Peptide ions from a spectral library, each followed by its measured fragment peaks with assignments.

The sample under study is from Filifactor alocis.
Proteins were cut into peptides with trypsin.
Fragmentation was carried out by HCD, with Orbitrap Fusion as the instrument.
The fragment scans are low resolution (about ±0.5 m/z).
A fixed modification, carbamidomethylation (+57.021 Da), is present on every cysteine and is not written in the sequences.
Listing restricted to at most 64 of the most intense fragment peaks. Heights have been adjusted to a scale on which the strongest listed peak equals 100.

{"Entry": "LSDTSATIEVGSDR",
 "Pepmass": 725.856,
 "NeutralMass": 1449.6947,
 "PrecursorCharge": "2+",
 "mz_values": [142.05,173.10,175.06,189.09,201.12,217.09,242.08,260.04,286.05,290.19,298.11,304.06,316.11,355.07,373.10,377.20,399.21,417.19,434.14,435.04,444.08,458.23,468.24,475.87,477.02,486.01,503.98,530.07,533.27,534.14,539.14,545.26,557.21,575.17,617.11,640.37,642.20,651.76,658.28,662.26,663.28,669.29,676.18,686.21,708.23,716.61,753.40,775.26,776.35,858.35,876.31,877.31,947.38,948.47,1016.35,1034.38,1035.32,1135.49,1136.47,1232.37,1250.50,1251.43,1337.49,1338.53],
 "intensity_values": [6,24,15,12,25,7,6,6,16,8,26,18,19,9,13,9,8,20,54,8,15,8,12,7,7,9,9,6,53,13,7,8,10,9,6,10,6,7,23,89,23,8,6,9,7,9,7,69,18,8,100,40,85,31,8,82,40,41,15,7,35,22,15,8],
 "label": ["","a2","y1","","b2","","","","","y2","b3-H2O","","b3","","","y3","b4-H2O","b4","y4","y4 M+1","","","","","","b5-H2O","b5","","y5","y5 M+1","","","b6-H2O","b6","","","","","b7-H2O","y6","y6 M+1","y13++","b7","","","parent-H2O++","","y7","y7 M+1","y8-H2O","y8","y8 M+1","y9","y9 M+1","y10-H2O","y10","y10 M+1","y11","y11 M+1","y12-H2O","y12","y12 M+1","y13","y13 M+1"]}
How sure: 0.99

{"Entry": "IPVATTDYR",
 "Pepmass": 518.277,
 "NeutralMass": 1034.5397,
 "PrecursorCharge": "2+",
 "mz_values": [147.02,157.03,159.01,169.04,175.06,183.06,185.04,186.18,197.12,204.18,207.09,211.18,235.14,254.19,268.07,272.23,281.16,310.26,314.15,315.22,332.17,334.08,338.18,339.11,353.48,382.69,389.37,401.21,414.48,417.23,421.16,422.20,426.16,431.19,452.63,453.25,461.75,462.45,492.11,502.37,542.28,554.19,585.19,617.23,618.32,648.24,655.13,656.01,705.27,706.31,726.31,727.31,764.32,765.27,825.29,826.13,833.32,834.32,851.35,852.44,904.47,905.29,922.33,923.34],
 "intensity_values": [5,69,21,25,4,10,55,6,16,18,17,9,5,8,6,4,4,4,6,12,18,5,29,7,5,13,4,4,6,7,16,5,6,28,17,5,64,5,4,4,6,4,8,28,12,5,9,7,9,6,54,18,28,7,32,8,4,9,100,51,4,6,54,23],
 "label": ["","y1-H2O","","","y1","a2","","","","","","b2","","","","","","b3","","","","","y2","","","","","","","","","","","","","y3","y8++","","","","","y4","","","","","y5","","","","y6","y6 M+1","","","y7","y7 M+1","","","","","y8-H2O","y8-NH3","y8","y8 M+1"]}
How sure: 0.99

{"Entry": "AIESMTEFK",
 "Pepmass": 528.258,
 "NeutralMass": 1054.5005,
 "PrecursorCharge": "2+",
 "mz_values": [147.12,157.01,157.99,185.03,215.11,231.12,234.23,246.18,248.93,288.00,294.09,330.32,372.28,393.59,404.71,405.68,410.43,413.59,417.11,421.81,428.32,431.21,449.14,450.69,455.78,458.81,459.80,463.06,477.02,481.77,485.59,507.45,509.18,514.94,524.20,531.19,532.27,541.92,555.94,560.02,577.80,590.76,591.45,603.29,606.91,628.66,638.16,638.94,653.26,655.36,703.33,719.95,721.19,742.28,743.30,756.17,781.49,782.38,853.31,854.35,871.28,872.29,873.10,917.70],
 "intensity_values": [4,100,9,39,5,4,4,10,4,4,14,3,3,11,5,10,5,4,6,3,16,7,4,4,6,4,4,4,3,8,5,10,5,5,13,5,11,6,3,7,7,10,5,5,3,8,34,13,5,9,8,3,4,35,9,3,6,3,19,6,79,26,4,4],
 "label": ["y1","a2","","b2","","","","","","","y2","","","","","","","","","","","","","","","","","","","","","","","","y4","","b5","","","","","","","","","","","","","y5","","","","y6","y6 M+1","","","","y7-H2O","","y7","y7 M+1","",""]}
How sure: 0.99

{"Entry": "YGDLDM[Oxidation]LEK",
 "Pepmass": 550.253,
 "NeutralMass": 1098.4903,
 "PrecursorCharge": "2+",
 "mz_values": [147.08,147.99,169.18,173.10,185.10,193.09,197.06,214.94,221.15,229.15,231.11,233.22,251.22,280.06,299.02,312.98,325.22,336.05,337.04,344.33,376.21,389.34,412.23,414.00,421.25,425.98,447.61,452.31,457.34,518.28,526.17,536.13,541.04,541.81,542.61,559.23,580.18,587.24,598.63,604.14,615.41,622.69,625.24,627.01,651.29,652.28,700.36,701.50,702.48,709.46,764.37,765.39,772.32,790.28,815.40,816.31,872.38,873.38,879.30,880.32,901.38,902.44,936.31,937.40],
 "intensity_values": [24,13,20,7,8,25,10,8,43,8,6,6,6,7,9,8,6,39,10,7,7,8,12,10,8,12,6,7,9,14,14,20,6,18,10,6,8,12,7,10,7,6,18,6,30,8,28,22,14,6,29,7,13,9,25,7,41,20,43,17,16,12,100,40],
 "label": ["y1","","","","","a2","","","b2","","","","","","","","","b3","","","","y3","","","","","","","","y4-H2O","","y4","","","","","","","","","","","","","y5","y5 M+1","","","","","y6","y6 M+1","","","","","","","y7","y7 M+1","","","y8","y8 M+1"]}
How sure: 0.99

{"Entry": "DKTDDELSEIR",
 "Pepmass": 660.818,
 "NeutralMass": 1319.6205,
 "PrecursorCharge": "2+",
 "mz_values": [174.99,209.04,219.00,226.17,227.05,244.07,245.02,262.12,269.10,283.12,284.18,288.18,317.01,333.05,345.08,429.36,436.83,448.13,465.22,468.94,501.59,504.13,513.36,514.26,521.45,527.87,531.37,539.21,547.18,551.66,554.43,583.57,587.59,594.30,597.07,602.22,603.32,608.38,617.28,628.95,642.61,643.48,646.29,648.63,651.92,652.94,735.32,746.32,770.52,817.34,857.40,858.39,861.30,877.31,976.37,977.46,978.21,1033.40,1059.47,1060.36,1077.39,1078.34,1103.43,1118.27],
 "intensity_values": [20,15,9,33,13,26,5,8,8,17,5,23,6,12,9,7,6,10,6,5,6,18,6,5,5,8,9,6,6,10,6,7,7,7,8,6,15,11,16,16,13,6,7,10,62,10,7,20,11,10,46,25,27,7,53,13,11,9,19,7,100,62,7,8],
 "label": ["y1","","","b2-H2O","","b2","","","","","","y2","a3","","b3","","","","","","","y4","","","","","","y9++","a5","","","","","y10-H2O++","","","y10++","","y5","","","","","","parent-H2O++","","","y6","","b7","","","y7","","y8","y8 M+1","","b9","y9-H2O","","y9","y9 M+1","",""]}
How sure: 0.99

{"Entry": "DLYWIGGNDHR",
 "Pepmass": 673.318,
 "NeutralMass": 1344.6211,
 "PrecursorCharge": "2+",
 "mz_values": [159.07,175.09,185.19,186.94,191.08,199.19,200.35,201.08,227.21,229.07,230.02,272.12,294.11,300.08,312.13,313.10,322.13,328.11,347.16,350.11,351.16,374.36,384.48,392.12,393.08,414.94,460.29,461.18,463.26,466.84,469.35,472.81,477.70,481.32,482.18,507.29,518.95,542.30,550.50,559.08,559.71,577.50,578.36,579.15,598.17,621.07,637.28,638.17,655.23,656.23,708.50,732.18,750.06,751.31,759.49,768.29,769.30,904.30,905.52,954.32,955.37,1117.42,1118.42,1119.16],
 "intensity_values": [13,7,4,4,7,12,5,33,4,29,5,11,4,4,62,6,10,3,12,17,3,4,5,50,10,6,3,3,4,4,15,4,4,5,4,3,3,4,5,8,4,4,28,6,13,4,7,6,100,22,4,4,6,3,8,83,22,4,7,49,21,15,16,4],
 "label": ["immonium W","y1","","","","","","a2","","b2","","","y2-H2O","","y2","","","y6++","","","","","","b3","b3 M+1","","","","","","","","y8++","","","","","","","y9++","","","b4","","y5","","y6-H2O","","y6","y6 M+1","","","","y7-NH3","","y7","y7 M+1","","","y8","y8 M+1","y9","",""]}
How sure: 0.99